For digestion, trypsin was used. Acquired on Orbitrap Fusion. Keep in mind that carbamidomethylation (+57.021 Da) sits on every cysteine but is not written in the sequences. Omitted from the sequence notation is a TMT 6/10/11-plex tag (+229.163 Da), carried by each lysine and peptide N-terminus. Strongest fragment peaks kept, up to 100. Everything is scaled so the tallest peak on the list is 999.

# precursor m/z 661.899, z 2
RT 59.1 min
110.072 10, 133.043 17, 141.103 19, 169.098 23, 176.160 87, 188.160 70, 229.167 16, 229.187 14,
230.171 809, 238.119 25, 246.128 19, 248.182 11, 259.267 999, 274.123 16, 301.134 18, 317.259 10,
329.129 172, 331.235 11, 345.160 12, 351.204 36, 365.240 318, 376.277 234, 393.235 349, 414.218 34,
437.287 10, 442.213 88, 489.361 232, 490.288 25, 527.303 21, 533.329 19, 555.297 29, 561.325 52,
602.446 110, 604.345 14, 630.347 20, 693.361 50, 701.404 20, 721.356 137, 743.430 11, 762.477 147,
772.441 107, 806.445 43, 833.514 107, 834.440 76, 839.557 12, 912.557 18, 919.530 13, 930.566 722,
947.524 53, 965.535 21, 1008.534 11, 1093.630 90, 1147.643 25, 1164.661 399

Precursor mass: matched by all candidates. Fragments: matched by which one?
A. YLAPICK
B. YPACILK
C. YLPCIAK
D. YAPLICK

The answer is B. Matched b and y ion counts: 4 for A, 12 for B, 4 for C and 6 for D.

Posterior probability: 99%
Matched peaks: 133.04 (Imm-C(cam)) | 141.10 (PA-CO internal) | 169.10 (PA internal) | 230.17 (intact tag) | 246.13 (CI-CO internal) | 274.12 (CI internal) | 329.13 (PAC internal) | 345.16 (ACI internal) | 365.24 (a1) | 376.28 (y1) | 393.24 (b1) | 442.21 (PACI internal) | 489.36 (y2) | 490.29 (b2) | 533.33 (a3) | 555.30 (PACIL internal) | 561.33 (b3) | 602.45 (y3) | 693.36 (a4) | 721.36 (b4) | 762.48 (y4) | 806.45 (a5) | 833.51 (y5) | 834.44 (b5) | 919.53 (a6) | 930.57 (y6) | 947.52 (b6)